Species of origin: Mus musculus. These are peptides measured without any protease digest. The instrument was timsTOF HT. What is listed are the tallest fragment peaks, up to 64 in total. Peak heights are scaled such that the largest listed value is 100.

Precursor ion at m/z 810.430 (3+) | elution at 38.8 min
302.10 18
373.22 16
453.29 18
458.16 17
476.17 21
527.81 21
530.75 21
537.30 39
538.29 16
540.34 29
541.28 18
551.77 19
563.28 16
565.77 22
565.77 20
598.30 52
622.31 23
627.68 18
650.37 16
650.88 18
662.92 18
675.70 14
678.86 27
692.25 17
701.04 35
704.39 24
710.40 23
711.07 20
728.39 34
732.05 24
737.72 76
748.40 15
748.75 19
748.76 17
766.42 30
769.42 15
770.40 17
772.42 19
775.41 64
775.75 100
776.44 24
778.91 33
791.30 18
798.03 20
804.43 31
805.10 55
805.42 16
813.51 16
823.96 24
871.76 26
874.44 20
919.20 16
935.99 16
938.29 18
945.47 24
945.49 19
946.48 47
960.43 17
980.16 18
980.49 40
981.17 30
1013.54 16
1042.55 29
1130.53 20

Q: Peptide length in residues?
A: Its length is 23 residues.

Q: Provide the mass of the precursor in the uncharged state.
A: Subtract 1.00728 from the m/z and multiply the result by 3: 2428.268 Da.

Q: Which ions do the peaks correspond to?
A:
302.10 → b3
458.16 → b5-H2O
476.17 → b5
537.30 → y10++
541.28 → y5
565.77 → b11++
598.30 → y6
622.31 → b12++
650.37 → y12++
650.88 → y12++ iso1
678.86 → b13++
748.40 → y21+++
769.42 → b15-H2O++
804.43 → prec-H2O+++
874.44 → y8
935.99 → b18-H2O++
945.47 → y9
960.43 → b9
1013.54 → b19++
1130.53 → b11

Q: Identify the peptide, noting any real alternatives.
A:
* DADSSVEKQVALLKALYGHGQIS [almost certain, 99%]